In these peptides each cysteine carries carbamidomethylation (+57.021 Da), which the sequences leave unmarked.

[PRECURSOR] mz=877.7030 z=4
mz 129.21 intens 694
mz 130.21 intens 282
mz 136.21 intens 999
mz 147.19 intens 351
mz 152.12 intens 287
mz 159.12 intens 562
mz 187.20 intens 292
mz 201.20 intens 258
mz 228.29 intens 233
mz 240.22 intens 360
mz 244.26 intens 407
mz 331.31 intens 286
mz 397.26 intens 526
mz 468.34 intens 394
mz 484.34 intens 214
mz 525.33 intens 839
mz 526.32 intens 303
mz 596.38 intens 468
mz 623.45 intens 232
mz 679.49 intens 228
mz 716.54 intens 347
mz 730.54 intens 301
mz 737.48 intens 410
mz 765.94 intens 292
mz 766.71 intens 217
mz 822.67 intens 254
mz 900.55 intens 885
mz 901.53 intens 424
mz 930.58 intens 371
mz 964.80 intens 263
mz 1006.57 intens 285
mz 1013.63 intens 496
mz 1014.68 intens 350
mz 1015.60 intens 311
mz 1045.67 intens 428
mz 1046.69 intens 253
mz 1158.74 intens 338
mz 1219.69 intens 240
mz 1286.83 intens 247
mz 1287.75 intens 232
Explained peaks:
136.21  immonium Y
900.55  y7+
129.21  y1-H2O+
159.12  immonium W
1013.63  y8+
901.53  y7+ M+1
737.48  y6+
147.19  y1+
1014.68  y8+ M+1
716.54  b13++
765.94  b14++
964.80  b18-H2O++
822.67  b15++
228.29  b2+
623.45  y5+
Candidates, best first:
1. VKETPNATWPVHAVITNSTYDGLLYNTDFIK (prob. 0.90)
Calculated mass: 3506.7722 Da
Intensity explained: 45%
Backbone bonds with an ion: 9 of 30
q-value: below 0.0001
Observed mass: 3506.783 Da

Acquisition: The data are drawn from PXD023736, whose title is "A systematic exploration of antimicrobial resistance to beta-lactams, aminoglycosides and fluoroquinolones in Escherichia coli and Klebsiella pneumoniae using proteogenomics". The sample was sourced from Escherichia coli. Sample conditions: material: cell pellet; medium: Mueller-Hinton II broth; time: overnight culture. The protease used was trypsin. These are HCD spectra acquired on Orbitrap Fusion Lumos. MS2 resolution: low (0.5 m/z tolerance).